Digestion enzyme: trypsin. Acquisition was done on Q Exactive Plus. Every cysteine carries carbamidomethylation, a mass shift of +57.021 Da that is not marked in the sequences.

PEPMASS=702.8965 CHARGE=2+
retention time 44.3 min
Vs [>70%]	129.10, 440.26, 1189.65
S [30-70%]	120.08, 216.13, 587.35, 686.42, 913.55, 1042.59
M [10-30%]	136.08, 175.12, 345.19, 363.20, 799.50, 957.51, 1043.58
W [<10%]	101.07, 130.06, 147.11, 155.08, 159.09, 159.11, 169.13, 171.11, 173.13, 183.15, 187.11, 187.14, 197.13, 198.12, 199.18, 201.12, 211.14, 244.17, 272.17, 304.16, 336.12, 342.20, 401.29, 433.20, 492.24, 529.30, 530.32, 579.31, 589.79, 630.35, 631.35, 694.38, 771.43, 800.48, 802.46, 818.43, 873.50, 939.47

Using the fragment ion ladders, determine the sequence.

The precursor's neutral mass is 1403.778 Da, given m/z 702.8965 and charge 2+.

y series, read from the C-terminus, beginning at water plus a proton (19.018):
y1 175.12: +156.10 = R
y3 401.29: +226.17 = possibly L/I + L/I
y4 530.32: +129.03 = E
y5 587.35: +57.03 = G
y6 686.42: +99.07 = V
y7 799.50: +113.08 = L/I
y8 913.55: +114.05 = N
y9 1042.59: +129.04 = E
y10 1189.65: +147.06 = F
Last y ion to whole peptide (MH+): 215.14 = a gap consistent with K + S

Start at 1.007 (a proton) and follow the b series from the N-terminus:
b2 216.13: +215.12 = a gap consistent with K + S
b3 363.20: +147.07 = F
b4 492.24: +129.04 = E
b(n) 818.43: +326.19 = an open gap

So far the sequence reads (215.12 Da)FENLVGE(226.17 Da)R, with masses in place of the unread parts. Read L as L or I.

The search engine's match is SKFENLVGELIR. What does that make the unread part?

The gap of 215.12 is SK, calculated 215.127.
The gap of 226.17 is LI, calculated 226.168.
Its calculated mass is 1403.777 Da, and the precursor gives 1403.778.

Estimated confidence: 99%
Matched peaks:
imm F: 120.08
y1: 175.12
b2-H2O: 198.12
b2: 216.13
b3-H2O: 345.19
b3: 363.20
y3: 401.29
b4: 492.24
y4: 530.32
y5: 587.35
y6: 686.42
precursor-NH3^2: 694.38
y7: 799.50
b7: 818.43
y8: 913.55
y9: 1042.59
y10: 1189.65